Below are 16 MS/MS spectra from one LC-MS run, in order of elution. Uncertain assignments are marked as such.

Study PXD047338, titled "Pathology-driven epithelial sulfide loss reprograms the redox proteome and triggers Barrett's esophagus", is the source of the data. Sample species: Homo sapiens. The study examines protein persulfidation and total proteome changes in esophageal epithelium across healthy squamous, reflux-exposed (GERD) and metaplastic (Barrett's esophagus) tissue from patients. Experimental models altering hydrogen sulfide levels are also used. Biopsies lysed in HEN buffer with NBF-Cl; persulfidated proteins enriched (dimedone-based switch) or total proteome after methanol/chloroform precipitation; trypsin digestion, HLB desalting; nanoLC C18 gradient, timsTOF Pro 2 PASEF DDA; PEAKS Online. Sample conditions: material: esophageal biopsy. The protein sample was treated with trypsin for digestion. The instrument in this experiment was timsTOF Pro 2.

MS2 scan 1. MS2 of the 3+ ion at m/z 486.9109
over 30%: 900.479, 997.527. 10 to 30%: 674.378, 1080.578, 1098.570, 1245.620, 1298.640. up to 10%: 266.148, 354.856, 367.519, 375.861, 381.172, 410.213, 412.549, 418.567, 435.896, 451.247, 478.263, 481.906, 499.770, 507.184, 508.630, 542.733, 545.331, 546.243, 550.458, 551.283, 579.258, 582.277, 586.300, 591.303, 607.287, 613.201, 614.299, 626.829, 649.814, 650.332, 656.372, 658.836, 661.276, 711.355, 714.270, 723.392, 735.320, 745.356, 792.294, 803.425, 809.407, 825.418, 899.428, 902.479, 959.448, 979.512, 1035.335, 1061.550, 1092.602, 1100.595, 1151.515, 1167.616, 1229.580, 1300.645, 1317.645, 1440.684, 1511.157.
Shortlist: {"AAAM[+15.9949]TPPEEELKR": 0.99}
Identified fragments:
- y4, 545.33
- y10-H2O++, 614.30
- y11-CH4SO++, 626.83
- y11-H2O++, 649.81
- y5-H2O, 656.37
- y11++, 658.84
- y5, 674.38
- y6, 803.43
- y7, 900.48
- y8-H2O, 979.51
- y8, 997.53
- y9-H2O, 1080.58
- y9, 1098.57
- y10, 1245.62
- y11-H2O, 1298.64

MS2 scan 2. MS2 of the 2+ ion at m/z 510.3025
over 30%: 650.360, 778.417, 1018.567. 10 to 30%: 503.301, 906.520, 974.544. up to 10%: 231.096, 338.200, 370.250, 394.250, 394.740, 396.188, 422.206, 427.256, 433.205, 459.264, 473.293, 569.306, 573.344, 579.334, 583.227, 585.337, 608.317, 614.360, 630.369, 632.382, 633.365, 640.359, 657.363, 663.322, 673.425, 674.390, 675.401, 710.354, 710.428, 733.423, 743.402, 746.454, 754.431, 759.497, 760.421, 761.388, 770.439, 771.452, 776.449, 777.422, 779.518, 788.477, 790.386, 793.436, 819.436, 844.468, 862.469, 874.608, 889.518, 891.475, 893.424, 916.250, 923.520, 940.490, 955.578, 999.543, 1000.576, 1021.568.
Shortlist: {"IKQFLQSR": 0.98}
Identified fragments:
- b3, 370.25
- y4, 503.30
- y5, 650.36
- y6-H2O, 760.42
- y6-NH3, 761.39
- y6, 778.42
- y7, 906.52

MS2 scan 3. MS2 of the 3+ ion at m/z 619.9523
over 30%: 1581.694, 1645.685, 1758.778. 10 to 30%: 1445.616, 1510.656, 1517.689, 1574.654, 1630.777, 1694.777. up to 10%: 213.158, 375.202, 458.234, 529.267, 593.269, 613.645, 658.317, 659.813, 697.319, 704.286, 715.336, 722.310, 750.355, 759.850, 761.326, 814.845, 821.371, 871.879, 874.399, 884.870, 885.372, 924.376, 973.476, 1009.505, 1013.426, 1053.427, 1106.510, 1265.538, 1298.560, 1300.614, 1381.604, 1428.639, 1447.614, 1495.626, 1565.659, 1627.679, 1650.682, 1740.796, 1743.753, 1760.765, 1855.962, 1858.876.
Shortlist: {"VLAEM[+15.9949]REQYEAM[+15.9949]AER": 0.99}
Identified fragments:
- b2, 213.16
- y3, 375.20
- y4-CH4SO, 458.23
- y5-CH4SO, 529.27
- y5, 593.27
- y6-CH4SO, 658.32
- b11-H2O++, 659.81
- y6, 722.31
- y13-NH3++, 814.85
- y7-CH4SO, 821.37
- y7, 885.37
- b8, 973.48
- y8, 1013.43
- y10, 1298.56
- y11-CH4SO, 1381.60
- y11, 1445.62
- y12-CH4SO, 1510.66
- y12, 1574.65
- y13-CH4SO, 1581.69
- y13-H2O, 1627.68
- y13, 1645.69
- y14-CH4SO, 1694.78
- y14-H2O, 1740.80
- y14, 1758.78

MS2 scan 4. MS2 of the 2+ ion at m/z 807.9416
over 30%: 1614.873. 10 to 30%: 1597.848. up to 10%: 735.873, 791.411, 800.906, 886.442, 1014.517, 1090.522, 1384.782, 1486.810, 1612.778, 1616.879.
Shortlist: {"TEEREQIKLLNNK": 0.90}
Identified fragments:
- b7, 886.44
- b8, 1014.52
- y11, 1384.78
- precursor, 1614.87

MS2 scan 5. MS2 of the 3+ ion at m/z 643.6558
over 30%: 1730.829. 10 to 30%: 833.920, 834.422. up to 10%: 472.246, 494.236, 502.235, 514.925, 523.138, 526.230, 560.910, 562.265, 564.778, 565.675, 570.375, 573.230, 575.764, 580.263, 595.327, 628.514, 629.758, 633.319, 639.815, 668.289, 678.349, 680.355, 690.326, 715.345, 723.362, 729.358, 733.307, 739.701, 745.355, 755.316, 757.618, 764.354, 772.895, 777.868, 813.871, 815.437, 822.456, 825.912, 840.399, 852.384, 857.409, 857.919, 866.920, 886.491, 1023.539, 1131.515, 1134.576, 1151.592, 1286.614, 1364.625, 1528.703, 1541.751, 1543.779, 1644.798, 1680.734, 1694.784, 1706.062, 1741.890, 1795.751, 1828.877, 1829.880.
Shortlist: {"VVSTNYNQHAM[+15.9949]VFFKK": 0.90}
Identified fragments:
- y10++, 633.32
- b13-H2O++, 745.36
- y13-NH3++, 813.87
- y6, 815.44
- y14-NH3++, 857.41
- y7, 886.49
- y8, 1023.54
- y9-NH3, 1134.58
- y9, 1151.59
- y14, 1730.83
- y15, 1829.88

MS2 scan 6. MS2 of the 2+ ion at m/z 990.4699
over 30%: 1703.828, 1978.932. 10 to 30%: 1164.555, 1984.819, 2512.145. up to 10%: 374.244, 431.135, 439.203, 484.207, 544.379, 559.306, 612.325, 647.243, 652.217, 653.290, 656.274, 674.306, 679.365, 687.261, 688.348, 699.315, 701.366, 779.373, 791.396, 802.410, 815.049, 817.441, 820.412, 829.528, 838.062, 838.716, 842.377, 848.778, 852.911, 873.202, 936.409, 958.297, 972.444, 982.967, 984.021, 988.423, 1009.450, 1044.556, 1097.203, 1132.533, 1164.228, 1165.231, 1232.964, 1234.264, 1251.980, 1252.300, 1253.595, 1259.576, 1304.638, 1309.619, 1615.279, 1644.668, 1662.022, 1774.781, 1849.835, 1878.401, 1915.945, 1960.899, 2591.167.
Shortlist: {"FEPSSQM[+15.9949]IEVQEGQNLK": 0.90}
Identified fragments:
- y3, 374.24
- b8, 936.41
- y11, 1304.64
- y15, 1703.83

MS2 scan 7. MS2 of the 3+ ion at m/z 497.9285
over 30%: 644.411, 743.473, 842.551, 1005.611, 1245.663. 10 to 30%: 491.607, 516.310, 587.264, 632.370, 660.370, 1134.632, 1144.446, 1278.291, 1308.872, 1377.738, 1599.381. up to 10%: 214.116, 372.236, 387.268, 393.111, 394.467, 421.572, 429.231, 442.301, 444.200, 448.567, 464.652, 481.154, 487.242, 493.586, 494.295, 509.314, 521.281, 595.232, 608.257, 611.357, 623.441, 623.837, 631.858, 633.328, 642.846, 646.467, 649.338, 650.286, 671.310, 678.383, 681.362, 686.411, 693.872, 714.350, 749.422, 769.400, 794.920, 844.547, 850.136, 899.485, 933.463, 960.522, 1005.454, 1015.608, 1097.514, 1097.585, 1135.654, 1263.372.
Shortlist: {"DGGQEYVVKEVLR": 0.99}
Identified fragments:
- y6++, 372.24
- y3, 387.27
- y10+++, 421.57
- y8-H2O++, 494.30
- y4, 516.31
- y10++, 631.86
- y5, 644.41
- y11++, 660.37
- y6, 743.47
- y7, 842.55
- y8, 1005.61
- y9, 1134.63
- y10-NH3, 1245.66

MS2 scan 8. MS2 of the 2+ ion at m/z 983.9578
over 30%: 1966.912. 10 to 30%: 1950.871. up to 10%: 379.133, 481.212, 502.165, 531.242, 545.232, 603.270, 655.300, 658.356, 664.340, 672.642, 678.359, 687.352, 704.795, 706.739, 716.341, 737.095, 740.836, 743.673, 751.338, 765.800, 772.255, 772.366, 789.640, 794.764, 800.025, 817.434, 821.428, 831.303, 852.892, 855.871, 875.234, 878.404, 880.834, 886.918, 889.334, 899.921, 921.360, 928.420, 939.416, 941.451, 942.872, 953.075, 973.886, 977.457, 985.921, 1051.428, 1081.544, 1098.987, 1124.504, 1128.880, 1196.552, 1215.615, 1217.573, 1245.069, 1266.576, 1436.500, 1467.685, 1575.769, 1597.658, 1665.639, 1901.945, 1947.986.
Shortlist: {"IGTDGTQVAM[+15.9949]VQFTDDPR": 0.90}
Identified fragments:
- y5, 603.27
- b7-H2O, 655.30
- b8, 772.37
- y7, 878.40
- y8, 977.46
- y9, 1124.50
- b12, 1217.57
- precursor, 1966.91

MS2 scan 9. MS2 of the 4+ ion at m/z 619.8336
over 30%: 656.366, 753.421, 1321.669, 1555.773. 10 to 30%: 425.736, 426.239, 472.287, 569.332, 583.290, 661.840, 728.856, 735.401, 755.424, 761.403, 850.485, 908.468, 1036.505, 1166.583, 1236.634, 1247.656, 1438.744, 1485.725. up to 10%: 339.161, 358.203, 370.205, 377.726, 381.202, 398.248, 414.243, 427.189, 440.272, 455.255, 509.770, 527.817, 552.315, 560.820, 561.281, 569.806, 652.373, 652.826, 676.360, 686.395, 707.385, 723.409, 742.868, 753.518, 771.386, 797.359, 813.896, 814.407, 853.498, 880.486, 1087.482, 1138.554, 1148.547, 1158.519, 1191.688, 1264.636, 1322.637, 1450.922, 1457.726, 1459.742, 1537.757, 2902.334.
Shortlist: {"QLRPEHFQEVGYAAPPSPPLSR": 0.90}
Identified fragments:
- y3-NH3, 358.20
- b6++, 381.20
- b3, 398.25
- y8++, 425.74
- y4-NH3, 455.26
- y4, 472.29
- b8-H2O++, 509.77
- y5-NH3, 552.32
- y5, 569.33
- y11-NH3++, 569.81
- b9++, 583.29
- b11-NH3++, 652.83
- y6, 656.37
- y7-H2O, 735.40
- b12++, 742.87
- y7, 753.42
- b6, 761.40
- b14++, 813.90
- y8, 850.49
- b7, 908.47
- b9-NH3, 1148.55
- a10, 1236.63
- b10, 1264.64
- b11, 1321.67
- b13-H2O, 1537.76
- b13, 1555.77

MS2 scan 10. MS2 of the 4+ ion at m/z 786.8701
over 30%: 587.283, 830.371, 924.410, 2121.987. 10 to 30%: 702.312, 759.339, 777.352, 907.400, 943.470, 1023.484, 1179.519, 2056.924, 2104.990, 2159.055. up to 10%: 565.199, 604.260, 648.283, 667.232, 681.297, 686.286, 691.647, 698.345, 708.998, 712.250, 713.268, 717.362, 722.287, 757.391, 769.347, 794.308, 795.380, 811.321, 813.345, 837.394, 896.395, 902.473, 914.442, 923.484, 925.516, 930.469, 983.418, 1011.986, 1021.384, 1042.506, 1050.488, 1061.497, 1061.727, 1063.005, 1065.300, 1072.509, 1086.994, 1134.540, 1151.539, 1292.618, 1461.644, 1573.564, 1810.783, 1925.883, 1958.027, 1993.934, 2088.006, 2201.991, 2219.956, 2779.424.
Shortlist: {"IVTM[+15.9949]DSNFVPVNDKYSM[+15.9949]VELQDPNSNR": 0.90}
Identified fragments:
- y5, 587.28
- y6, 702.31
- b7-H2O, 759.34
- b7, 777.35
- y7-NH3, 813.35
- y7, 830.37
- b8-NH3, 907.40
- b8, 924.41
- y8, 943.47
- b9, 1023.48
- y18++, 1061.50
- y9, 1072.51
- y16, 1925.88
- y18-NH3, 2104.99
- y18, 2121.99
- b19, 2201.99

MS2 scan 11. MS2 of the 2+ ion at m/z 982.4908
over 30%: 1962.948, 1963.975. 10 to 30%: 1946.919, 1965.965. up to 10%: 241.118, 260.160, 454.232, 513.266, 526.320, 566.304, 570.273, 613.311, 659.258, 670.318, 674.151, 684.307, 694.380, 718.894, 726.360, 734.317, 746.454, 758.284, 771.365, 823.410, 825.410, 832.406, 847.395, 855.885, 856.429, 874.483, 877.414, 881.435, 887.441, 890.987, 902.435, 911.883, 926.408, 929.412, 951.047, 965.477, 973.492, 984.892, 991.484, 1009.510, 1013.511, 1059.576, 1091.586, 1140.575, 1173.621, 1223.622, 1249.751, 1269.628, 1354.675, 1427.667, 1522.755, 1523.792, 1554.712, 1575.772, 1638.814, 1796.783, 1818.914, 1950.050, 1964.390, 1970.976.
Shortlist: {"NPLEETSALSVETPSYVK": 0.90}
Identified fragments:
- b4, 454.23
- b6, 684.31
- y6, 694.38
- b7, 771.37
- y7, 823.41
- precursor-H2O++, 973.49
- y9, 1009.51
- precursor, 1963.98

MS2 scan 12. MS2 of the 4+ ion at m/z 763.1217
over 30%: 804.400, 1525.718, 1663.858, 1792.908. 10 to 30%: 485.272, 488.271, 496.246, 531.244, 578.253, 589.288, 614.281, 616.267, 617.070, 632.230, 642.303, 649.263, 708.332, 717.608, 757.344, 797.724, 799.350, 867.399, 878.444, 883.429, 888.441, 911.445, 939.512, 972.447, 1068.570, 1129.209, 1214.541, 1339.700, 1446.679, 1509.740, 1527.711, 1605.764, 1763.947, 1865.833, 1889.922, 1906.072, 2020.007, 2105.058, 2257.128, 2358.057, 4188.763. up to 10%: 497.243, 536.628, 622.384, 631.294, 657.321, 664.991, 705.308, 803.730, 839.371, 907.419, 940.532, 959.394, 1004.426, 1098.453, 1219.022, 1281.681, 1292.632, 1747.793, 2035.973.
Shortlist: {"GDINIEGPSM[+15.9949]NIEGPDLNVEGPEGGLKGPK": 0.90}
Identified fragments:
- b5-NH3, 496.25
- b6, 642.30
- b9, 883.43
- y18-NH3++, 888.44
- y10, 939.51
- y11, 1068.57
- y13, 1281.68
- y17, 1663.86
- y18, 1792.91
- b18-NH3, 1865.83
- y20, 2020.01

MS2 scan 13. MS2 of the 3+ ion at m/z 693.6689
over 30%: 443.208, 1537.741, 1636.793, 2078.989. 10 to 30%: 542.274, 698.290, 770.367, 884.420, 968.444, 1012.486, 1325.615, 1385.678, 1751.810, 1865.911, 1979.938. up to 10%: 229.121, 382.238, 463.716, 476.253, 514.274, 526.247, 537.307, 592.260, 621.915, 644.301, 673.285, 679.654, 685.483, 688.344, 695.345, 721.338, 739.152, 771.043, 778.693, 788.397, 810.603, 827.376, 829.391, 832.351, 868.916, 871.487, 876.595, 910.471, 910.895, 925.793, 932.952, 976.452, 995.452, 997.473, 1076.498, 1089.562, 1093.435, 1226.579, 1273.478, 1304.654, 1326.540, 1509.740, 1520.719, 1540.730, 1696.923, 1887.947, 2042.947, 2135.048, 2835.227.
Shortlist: {"DVLDVYIEHRLM[+15.9949]M[+15.9949]EQR": 0.80}
Identified fragments:
- b4, 443.21
- b5, 542.27
- y14++, 932.95
- y11-NH3, 1520.72
- y11, 1537.74
- y12, 1636.79
- y13, 1751.81
- precursor, 2078.99

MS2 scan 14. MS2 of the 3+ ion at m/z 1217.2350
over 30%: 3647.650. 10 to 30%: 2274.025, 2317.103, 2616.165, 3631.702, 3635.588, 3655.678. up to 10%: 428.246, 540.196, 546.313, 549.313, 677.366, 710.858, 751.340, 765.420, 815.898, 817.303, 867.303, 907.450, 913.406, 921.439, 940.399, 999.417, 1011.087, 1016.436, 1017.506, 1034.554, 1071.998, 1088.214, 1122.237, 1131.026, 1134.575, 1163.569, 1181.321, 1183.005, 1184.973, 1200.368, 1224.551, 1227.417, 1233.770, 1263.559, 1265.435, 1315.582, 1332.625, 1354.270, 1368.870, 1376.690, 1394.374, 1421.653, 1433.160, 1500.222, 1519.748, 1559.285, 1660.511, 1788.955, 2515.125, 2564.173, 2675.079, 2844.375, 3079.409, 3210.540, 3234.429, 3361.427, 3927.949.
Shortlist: {"QIYQQM[+15.9949]LLEGGVNQEDGPDQQQNLTEQFLNR": 0.90}
Identified fragments:
- y4, 549.31
- y5, 677.37
- y7, 907.45
- b7, 921.44
- b8-NH3, 1017.51
- y18-NH3++, 1072.00
- y9, 1134.58
- b9, 1163.57
- b12, 1376.69
- y25++, 1421.65
- y19, 2274.03
- y23, 2616.17

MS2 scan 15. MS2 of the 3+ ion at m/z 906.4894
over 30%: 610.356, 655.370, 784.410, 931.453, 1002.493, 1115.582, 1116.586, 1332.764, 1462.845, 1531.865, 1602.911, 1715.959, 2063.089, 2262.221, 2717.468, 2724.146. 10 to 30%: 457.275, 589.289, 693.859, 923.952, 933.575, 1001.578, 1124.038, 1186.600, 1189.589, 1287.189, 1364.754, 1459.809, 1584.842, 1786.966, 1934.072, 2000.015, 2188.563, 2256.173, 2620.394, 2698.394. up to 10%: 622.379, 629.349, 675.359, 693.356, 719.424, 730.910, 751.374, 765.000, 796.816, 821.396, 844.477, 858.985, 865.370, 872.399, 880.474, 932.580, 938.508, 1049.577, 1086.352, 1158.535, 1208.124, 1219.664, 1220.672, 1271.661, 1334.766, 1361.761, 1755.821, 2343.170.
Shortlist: {"GLQVRPAPLSAELQAALAM[+15.9949]EPTPGGVK": 0.90}
Identified fragments:
- y5, 457.28
- y7, 655.37
- y14++, 693.36
- b14++, 730.91
- y8, 784.41
- y9, 931.45
- b9, 932.58
- b10-H2O, 1001.58
- y10, 1002.49
- y11, 1115.58
- y11 13C, 1116.59
- y12, 1186.60
- b24++, 1208.12
- b12, 1219.66
- b12 13C, 1220.67
- b13, 1332.76
- b15, 1531.87
- b16, 1602.91
- b17, 1715.96
- b19, 1934.07
- b20, 2063.09
- precursor, 2717.47

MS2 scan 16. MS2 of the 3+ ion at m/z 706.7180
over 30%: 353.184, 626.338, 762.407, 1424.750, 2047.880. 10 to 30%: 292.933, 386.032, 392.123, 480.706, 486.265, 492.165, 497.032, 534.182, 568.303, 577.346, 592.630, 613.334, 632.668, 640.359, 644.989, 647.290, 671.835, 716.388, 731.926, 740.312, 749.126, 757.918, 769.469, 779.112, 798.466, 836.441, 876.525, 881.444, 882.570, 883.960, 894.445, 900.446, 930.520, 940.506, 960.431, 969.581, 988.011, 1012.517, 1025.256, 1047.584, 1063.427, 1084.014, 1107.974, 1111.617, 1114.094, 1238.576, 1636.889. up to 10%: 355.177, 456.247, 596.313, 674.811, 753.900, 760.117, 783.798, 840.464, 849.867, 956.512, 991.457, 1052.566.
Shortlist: {"[-17.0265]-QIQELVEAIVLPM[+15.9949]NHKEK": 0.90}
Identified fragments:
- b3, 353.18
- y13-NH3++, 753.90
- y13++, 762.41
- b8, 894.45
- y8, 1012.52
- y9-CH4SO, 1047.58
- y12, 1424.75
- y14, 1636.89